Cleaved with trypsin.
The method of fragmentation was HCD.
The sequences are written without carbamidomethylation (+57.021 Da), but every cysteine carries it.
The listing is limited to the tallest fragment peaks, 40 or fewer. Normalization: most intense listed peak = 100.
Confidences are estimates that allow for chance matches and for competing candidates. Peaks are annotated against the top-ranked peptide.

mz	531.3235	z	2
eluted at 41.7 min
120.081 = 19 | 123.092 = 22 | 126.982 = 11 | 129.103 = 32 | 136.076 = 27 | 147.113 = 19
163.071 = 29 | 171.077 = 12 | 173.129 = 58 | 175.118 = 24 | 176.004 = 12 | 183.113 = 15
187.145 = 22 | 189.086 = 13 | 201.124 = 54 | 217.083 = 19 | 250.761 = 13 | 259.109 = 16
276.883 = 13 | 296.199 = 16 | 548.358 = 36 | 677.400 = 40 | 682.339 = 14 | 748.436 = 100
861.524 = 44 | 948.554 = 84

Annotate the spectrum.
{"175.118": "y1 +R", "548.358": "y4 +FIL", "677.400": "y5 +E", "748.436": "y6 +A", "861.524": "y7 +L", "948.554": "y8 +S", "201.124": "b2 +IS", "183.113": "b2-H2O", "296.199": "b3-H2O", "173.129": "a2", "120.081": "Imm-F"}

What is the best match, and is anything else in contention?
ISLAEFILR
Certainty: almost certain

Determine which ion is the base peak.
Peak m/z 748.436 -> y6: the last 6 residues (AEFILR), charge 1+.

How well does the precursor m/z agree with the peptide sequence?
The deviation from the calculated m/z of 531.3213 is +4.1 ppm.

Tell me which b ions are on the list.
b2.

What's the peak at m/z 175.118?
m/z 175.118 is labelled y1, which refers to the last residue (R), charge 1+.